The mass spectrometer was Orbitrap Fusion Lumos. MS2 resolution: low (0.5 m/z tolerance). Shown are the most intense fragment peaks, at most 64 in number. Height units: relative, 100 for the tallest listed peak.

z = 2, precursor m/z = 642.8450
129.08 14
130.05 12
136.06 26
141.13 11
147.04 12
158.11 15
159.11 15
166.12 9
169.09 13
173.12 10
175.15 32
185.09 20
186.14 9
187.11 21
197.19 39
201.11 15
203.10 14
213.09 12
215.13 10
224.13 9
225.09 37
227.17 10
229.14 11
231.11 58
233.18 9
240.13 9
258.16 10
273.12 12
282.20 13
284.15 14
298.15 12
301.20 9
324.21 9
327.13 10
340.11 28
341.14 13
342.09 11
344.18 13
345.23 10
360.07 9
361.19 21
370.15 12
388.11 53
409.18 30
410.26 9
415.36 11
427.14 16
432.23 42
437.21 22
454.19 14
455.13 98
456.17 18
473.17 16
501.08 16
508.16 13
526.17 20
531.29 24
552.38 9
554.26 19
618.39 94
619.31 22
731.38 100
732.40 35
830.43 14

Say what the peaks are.
158.11 is y1-17, 175.15 is y1, 197.19 is a2, 225.09 is b2, 340.11 is b3, 344.18 is y3-17, 361.19 is y3, 427.14 is a4, 432.23 is y4, 437.21 is b4-18, 455.13 is b4, 456.17 is b4 isotope, 526.17 is a5, 531.29 is y5, 554.26 is b5, 618.39 is y6, 619.31 is y6 isotope, 731.38 is y7, 732.40 is y7 isotope, 830.43 is y8

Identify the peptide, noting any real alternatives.
(pyro)-QIDDVLSVASVR
Confidence: 99%

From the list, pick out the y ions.
y1, y3, y4, y5, y6, y7 and y8.

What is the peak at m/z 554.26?
The m/z 554.26 peak is b5, meaning the first 5 residues (QIDDV), charge 1+.

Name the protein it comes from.
Aldo-keto reductase family 1 member A1 (Akr1a1, Q9JII6), residues 168 to 179.

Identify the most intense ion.
The m/z 731.38 peak is y7, meaning the last 7 residues (LSVASVR), charge 1+.